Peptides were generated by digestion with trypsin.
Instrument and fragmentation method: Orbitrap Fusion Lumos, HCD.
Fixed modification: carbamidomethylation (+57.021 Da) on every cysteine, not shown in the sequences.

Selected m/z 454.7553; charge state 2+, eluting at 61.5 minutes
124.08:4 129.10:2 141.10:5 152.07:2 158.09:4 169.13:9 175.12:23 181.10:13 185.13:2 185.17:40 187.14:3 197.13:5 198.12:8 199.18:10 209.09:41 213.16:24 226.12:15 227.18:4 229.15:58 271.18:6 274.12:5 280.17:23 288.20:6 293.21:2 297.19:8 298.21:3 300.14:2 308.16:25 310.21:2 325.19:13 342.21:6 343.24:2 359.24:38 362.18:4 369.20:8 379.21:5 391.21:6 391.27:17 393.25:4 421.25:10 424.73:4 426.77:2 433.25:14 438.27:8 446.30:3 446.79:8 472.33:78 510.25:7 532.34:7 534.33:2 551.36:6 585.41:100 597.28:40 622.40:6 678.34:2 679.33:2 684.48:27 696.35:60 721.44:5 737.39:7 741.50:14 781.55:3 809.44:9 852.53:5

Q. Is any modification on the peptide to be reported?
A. No, none.

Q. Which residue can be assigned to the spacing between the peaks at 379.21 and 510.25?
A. A difference of 131.04 is observed; it matches methionine (M), residue mass 131.04.

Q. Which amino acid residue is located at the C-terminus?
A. Arginine (R).

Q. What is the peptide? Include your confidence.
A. VLVSMFGR (confidence 99%)

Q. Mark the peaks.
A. {"y1-NH3+": 158.09, "y1+": 175.12, "a2+": 185.17, "b2+": 213.16, "y3-NH3+": 362.18, "y3+": 379.21, "y4+": 510.25, "y5+": 597.28, "y6-H2O+": 678.34, "y6+": 696.35, "y7+": 809.44}